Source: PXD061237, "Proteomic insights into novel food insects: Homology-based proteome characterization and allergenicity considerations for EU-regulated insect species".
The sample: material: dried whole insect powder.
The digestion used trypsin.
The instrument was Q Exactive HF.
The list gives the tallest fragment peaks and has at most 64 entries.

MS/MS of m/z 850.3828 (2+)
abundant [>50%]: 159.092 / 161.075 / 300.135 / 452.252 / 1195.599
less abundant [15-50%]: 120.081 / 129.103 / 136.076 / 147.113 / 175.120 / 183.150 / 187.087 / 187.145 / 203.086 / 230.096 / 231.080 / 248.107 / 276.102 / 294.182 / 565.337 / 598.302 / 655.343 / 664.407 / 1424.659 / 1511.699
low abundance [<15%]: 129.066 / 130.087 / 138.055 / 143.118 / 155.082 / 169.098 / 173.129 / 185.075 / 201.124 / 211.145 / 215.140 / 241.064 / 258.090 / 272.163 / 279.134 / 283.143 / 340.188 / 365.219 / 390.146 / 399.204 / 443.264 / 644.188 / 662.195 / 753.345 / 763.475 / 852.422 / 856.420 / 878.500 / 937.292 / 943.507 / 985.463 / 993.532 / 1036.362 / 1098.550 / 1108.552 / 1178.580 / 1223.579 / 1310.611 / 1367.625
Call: (cam)-MSGGSDDDDVVISAFK
Confidence in the match: favoured
Other contenders: M(cam)SGGSDDDDVVISAFK (outside chance)
Source protein: Myosin regulatory light chain (A0A9E7YWL6)
Residues: 124-139
Precursor neutral mass: 1698.751 Da
Fragment annotation (best match):
* 120.081 = imm(F)
* 129.103 = y1-H2O
* 130.087 = y1-NH3
* 147.113 = y1
* 161.075 = a1
* 173.129 = int. IS-CO
* 201.124 = int. IS
* 248.107 = a2
* 258.090 = b2-H2O
* 272.163 = int. ISA
* 276.102 = b2
* 294.182 = y2
* 365.219 = y3
* 390.146 = b4
* 452.252 = y4
* 565.337 = y5
* 664.407 = y6
* 763.475 = y7
* 878.500 = y8
* 937.292 = b9
* 993.532 = y9
* 1036.362 = b10
* 1108.552 = y10
* 1223.579 = y11
* 1310.611 = y12
* 1367.625 = y13
* 1424.659 = y14
* 1511.699 = y15